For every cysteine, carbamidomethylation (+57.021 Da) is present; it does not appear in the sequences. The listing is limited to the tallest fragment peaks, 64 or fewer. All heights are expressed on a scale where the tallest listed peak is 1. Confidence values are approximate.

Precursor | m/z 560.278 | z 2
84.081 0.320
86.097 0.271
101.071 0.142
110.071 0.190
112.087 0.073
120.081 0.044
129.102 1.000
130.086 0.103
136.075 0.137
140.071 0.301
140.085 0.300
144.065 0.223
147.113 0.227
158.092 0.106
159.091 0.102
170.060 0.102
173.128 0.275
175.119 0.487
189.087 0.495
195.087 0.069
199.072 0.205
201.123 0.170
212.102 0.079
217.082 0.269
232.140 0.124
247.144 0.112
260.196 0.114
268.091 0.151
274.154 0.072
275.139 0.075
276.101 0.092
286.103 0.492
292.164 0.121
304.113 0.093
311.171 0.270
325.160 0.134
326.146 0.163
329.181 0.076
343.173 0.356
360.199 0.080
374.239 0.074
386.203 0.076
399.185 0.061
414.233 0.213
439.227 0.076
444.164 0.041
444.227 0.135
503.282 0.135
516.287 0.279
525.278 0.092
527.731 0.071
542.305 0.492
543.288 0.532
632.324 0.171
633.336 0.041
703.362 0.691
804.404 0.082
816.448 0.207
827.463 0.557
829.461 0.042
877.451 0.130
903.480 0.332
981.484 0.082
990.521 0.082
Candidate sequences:
* DTSLAENEIK, probability 99%
Mods: none; Elemental formula: C46H78N12O20; Calculated mass: 1118.5455 Da; Bonds covered: 7 of 9; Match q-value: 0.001; Protein match: Vitellogenin (PSYICH_LOCUS4678, A0A9P0GB72); Protein positions: 1390-1399; Species: Psylliodes chrysocephalus; Precursor neutral mass: 1118.541 Da
Annotated peaks:
  84.08 imm K-17
  86.10 imm L/I
  129.10 y1-18
  130.09 y1-17
  147.11 y1
  189.09 a2
  199.07 b2-18
  217.08 b2
  260.20 y2
  286.10 b3-18
  304.11 b3
  399.19 b4-18
  503.28 y4
  632.32 y5
  703.36 y6
  816.45 y7
  903.48 y8

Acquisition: Sample species: Psylliodes chrysocephalus. Digestion of the proteins employed trypsin. Spectra were acquired by HCD fragmentation; the instrument was Q Exactive.